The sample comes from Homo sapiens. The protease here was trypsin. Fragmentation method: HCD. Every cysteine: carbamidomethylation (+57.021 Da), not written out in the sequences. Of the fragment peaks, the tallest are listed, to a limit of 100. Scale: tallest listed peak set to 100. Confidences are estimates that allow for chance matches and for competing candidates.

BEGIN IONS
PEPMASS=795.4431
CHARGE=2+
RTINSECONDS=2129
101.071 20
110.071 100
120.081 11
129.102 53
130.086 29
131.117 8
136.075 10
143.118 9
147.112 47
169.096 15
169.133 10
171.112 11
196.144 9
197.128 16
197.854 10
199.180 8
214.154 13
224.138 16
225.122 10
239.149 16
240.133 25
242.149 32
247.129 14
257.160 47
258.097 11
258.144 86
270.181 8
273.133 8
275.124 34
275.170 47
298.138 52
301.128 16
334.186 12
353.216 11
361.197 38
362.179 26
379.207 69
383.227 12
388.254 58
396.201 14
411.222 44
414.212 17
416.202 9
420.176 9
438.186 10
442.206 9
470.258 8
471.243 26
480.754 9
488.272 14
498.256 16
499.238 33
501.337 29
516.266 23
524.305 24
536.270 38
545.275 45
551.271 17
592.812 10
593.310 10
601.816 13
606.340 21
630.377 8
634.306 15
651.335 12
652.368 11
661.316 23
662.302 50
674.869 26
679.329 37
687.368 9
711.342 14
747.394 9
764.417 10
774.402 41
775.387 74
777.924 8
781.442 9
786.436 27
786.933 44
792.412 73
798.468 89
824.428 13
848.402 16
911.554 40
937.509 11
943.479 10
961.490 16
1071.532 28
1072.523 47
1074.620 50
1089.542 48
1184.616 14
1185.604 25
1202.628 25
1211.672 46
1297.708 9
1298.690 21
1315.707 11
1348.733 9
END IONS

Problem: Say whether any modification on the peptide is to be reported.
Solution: No, nothing to report.

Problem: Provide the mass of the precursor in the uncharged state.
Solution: 1588.872 Da, where the mass equals 2 times (m/z − 1.00728).

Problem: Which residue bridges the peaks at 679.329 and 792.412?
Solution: Observed difference: 113.083. Matching residue: leucine or isoleucine (L/I). Residue mass: 113.084.

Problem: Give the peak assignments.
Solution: y1 +K at 147.112, y2 +Q at 275.170, y3 +L at 388.254, y4 +I at 501.337, y5 +E at 630.377, y7 +PA at 798.468, y8 +L at 911.554, y9 +Y at 1074.620, y10 +H at 1211.672, y10^2 at 606.340, y11 +H at 1348.733, y11^2 at 674.869, b2 +QL at 242.149, b3 +H at 379.207, b4 +H at 516.266, b5 +Y at 679.329, b6 +L at 792.412, b8^2 +PA at 480.754, b9 +E at 1089.542, b9^2 at 545.275, b10 +I at 1202.628, b10^2 at 601.816, b11 +L at 1315.707, y1-H2O at 129.102, y1-NH3 at 130.086, y2-H2O at 257.160, y2-NH3 at 258.144, y7-NH3 at 781.442, b2-H2O at 224.138, b2-NH3 at 225.122, b3-H2O at 361.197, b3-NH3 at 362.179, b4-H2O at 498.256, b4-NH3 at 499.238, b5-H2O at 661.316, b5-NH3 at 662.302, b6-H2O at 774.402, b6-NH3 at 775.387, b8-NH3 at 943.479, b9-H2O at 1071.532, b9-NH3 at 1072.523, b9-H2O^2 at 536.270, b10-H2O at 1184.616, b10-NH3 at 1185.604, b10-H2O^2 at 592.812, b11-H2O at 1297.708, b11-NH3 at 1298.690, a1 at 101.071, a2 at 214.154, a4 at 488.272, a5 at 651.335, a6 at 764.417, prec-H2O^2 at 786.436, prec-NH3^2 at 786.933, int PA at 169.096, int HH-CO at 247.129, int HY-CO at 273.133, int HH at 275.124, int PAE at 298.138, int HY at 301.128, int LPAE at 411.222, int HYL at 414.212, int HHY at 438.186, int PAEIL at 524.305, int LHHY at 551.271, int PAEILQ at 652.368, imm. H at 110.071, imm. Y at 136.075, b10-H2O^2 isotope at 593.310

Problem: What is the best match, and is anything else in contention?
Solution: QLHHYLPAEILQK - very high, 99%

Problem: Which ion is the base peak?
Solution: The peak at m/z 110.071 is the ion imm. H, which here means the immonium ion of histidine.

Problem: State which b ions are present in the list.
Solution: b2, b3, b4, b5, b6, b8, b9, b10 and b11.

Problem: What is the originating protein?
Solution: Poly(A) polymerase gamma (PAPOLG, Q9BWT3), residues 491 to 503.

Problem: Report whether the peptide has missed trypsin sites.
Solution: No.